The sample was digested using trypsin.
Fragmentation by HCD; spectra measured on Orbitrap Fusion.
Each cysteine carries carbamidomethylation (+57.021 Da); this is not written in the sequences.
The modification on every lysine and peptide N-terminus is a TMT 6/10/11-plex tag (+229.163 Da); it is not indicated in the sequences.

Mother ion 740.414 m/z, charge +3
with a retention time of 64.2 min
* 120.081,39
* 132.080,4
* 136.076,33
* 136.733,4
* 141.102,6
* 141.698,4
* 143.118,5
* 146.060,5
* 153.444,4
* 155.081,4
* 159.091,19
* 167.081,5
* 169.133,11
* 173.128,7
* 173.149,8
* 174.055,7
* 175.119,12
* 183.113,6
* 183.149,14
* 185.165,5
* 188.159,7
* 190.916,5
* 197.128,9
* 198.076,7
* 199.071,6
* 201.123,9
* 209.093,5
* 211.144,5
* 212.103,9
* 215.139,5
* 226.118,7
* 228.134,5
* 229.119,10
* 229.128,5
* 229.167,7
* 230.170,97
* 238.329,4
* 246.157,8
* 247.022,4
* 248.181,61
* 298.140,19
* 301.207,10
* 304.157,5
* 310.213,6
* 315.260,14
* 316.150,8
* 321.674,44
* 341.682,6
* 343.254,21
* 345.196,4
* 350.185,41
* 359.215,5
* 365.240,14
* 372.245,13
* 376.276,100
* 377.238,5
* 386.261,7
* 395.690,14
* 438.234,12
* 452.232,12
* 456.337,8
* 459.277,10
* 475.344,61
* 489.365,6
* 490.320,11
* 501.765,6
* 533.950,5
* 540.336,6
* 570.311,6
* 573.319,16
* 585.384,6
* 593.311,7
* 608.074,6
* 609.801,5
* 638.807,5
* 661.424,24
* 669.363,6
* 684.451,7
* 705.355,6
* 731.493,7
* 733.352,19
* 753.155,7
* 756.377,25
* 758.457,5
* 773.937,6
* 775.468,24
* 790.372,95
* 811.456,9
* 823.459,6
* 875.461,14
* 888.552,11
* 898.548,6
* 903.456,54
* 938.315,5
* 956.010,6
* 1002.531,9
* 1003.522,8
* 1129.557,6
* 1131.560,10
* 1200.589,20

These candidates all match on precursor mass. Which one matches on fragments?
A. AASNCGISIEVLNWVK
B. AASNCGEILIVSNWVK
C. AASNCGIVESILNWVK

Best fit: C
The b and y ions that match come to 12 for A, 10 for B and 14 for C.

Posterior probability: 99%
Peak assignments: 159.09 [immonium W], 230.17 [intact tag], 298.14 [int VES-H2O], 301.21 [b1+], 316.15 [int VES], 372.25 [b2+], 376.28 [y1+], 459.28 [b3+], 475.34 [y2+], 573.32 [b4+], 661.42 [y3+], 705.36 [a5+], 733.35 [b5+], 775.47 [y4+], 790.37 [b6+], 875.46 [a7+], 888.55 [y5+], 903.46 [b7+], 1002.53 [b8+], 1131.56 [b9+], 1200.59 [b10-H2O+]